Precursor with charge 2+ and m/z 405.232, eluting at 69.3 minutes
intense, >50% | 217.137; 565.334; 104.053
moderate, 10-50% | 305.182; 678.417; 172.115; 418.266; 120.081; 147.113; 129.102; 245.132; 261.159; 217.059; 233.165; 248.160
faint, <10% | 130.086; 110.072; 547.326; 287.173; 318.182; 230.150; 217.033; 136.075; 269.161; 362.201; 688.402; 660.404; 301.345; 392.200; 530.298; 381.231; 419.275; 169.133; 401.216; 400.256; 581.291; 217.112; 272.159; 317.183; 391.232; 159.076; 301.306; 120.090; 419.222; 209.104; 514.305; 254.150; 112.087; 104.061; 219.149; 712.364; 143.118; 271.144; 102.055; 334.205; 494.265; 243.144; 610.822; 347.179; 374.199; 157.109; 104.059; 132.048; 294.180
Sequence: MLFLGTK
ID confidence: 99%
Modified residues: none | Molecular formula: C38H64N8O9S | Explained intensity: 79% | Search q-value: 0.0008 | Protein: Insulin-degrading enzyme (Ide, Q9JHR7) | Protein's organism: Mus musculus | Neutral mass: 808.449 Da | Cleavage: one end was not made by the enzyme | Order taken from the database: none
Annotated peaks:
147.11 y1
248.16 y2
305.18 y3
418.27 y4
565.33 y5
678.42 y6
245.13 b2
392.20 b3
129.10 y1-H2O
130.09 y1-NH3
230.15 y2-H2O
287.17 y3-H2O
400.26 y4-H2O
547.33 y5-H2O
660.40 y6-H2O
217.14 a2
159.08 int. GT
233.17 int. LF-CO
254.15 int. LGT-H2O
261.16 int. LF
272.16 int. LGT
318.18 int. FLG
104.05 immonium M
120.08 immonium F

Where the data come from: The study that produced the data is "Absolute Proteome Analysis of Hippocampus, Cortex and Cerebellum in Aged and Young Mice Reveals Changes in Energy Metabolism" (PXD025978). The sample was prepared from Mus musculus. Sample details: strain: C57BL/10J; extract: SDS lysate, MED FASP LysC and trypsin digest. The proteins were cleaved with trypsin. For these measurements the instrument was Q Exactive HF and fragmentation was done by HCD.